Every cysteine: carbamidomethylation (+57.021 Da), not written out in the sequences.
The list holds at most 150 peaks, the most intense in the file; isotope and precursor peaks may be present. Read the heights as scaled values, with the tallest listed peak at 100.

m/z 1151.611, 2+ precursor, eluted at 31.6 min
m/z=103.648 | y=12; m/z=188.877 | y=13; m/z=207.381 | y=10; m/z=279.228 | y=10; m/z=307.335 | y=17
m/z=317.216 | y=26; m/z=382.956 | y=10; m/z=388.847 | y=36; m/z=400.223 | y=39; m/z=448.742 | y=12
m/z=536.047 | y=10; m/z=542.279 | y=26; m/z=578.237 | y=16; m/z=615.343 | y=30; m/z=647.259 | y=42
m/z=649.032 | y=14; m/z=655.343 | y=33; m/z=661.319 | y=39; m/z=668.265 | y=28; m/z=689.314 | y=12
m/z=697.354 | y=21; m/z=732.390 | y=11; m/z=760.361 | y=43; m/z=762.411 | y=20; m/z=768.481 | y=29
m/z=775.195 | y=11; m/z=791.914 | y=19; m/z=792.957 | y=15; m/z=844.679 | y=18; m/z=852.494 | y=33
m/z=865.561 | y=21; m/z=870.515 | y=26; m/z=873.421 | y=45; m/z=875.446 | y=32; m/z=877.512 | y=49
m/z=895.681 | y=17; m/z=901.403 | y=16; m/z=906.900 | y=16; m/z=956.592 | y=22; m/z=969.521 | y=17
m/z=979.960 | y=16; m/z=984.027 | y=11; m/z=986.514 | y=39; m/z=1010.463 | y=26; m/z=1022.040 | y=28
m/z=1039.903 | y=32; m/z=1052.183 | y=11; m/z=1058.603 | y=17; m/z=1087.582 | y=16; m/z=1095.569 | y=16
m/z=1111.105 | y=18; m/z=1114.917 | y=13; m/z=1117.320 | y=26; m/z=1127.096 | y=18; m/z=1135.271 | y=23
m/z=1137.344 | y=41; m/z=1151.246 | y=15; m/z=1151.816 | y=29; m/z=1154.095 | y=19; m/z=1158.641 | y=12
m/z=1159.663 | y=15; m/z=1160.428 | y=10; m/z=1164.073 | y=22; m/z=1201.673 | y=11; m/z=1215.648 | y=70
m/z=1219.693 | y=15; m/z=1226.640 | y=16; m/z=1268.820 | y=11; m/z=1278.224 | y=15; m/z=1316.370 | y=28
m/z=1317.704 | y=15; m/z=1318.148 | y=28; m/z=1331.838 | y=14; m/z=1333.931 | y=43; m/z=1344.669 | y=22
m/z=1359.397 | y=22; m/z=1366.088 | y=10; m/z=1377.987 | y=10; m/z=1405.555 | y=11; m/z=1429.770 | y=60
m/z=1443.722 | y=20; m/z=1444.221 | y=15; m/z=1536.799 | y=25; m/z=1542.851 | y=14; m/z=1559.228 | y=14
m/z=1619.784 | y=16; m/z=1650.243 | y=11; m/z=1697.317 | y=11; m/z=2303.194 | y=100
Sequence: AM(+15.99)LEDIAILTGAQVVSEDIGIK (uncertain, 45%); else AM(+15.99)LEDIAILTGAQVVSEDLGIK (uncertain, 45%)
The I/L forms fit the peaks equally well.
Precursor neutral mass: 2301.207 Da
Peak assignments for the first candidate:
  1215.648 b12
  1429.770 y14
  873.421 b8
  760.361 b7
  661.319 a6
  986.514 b9
  317.216 y3
  1087.582 b10
  1542.851 y15
  1158.641 y11
  689.314 b6

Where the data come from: The sample under study is from Caulobacter vibrioides. Sample details: material: whole cells (total protein fraction). Enzyme used for proteolysis: trypsin. Acquisition was done on timsTOF Pro.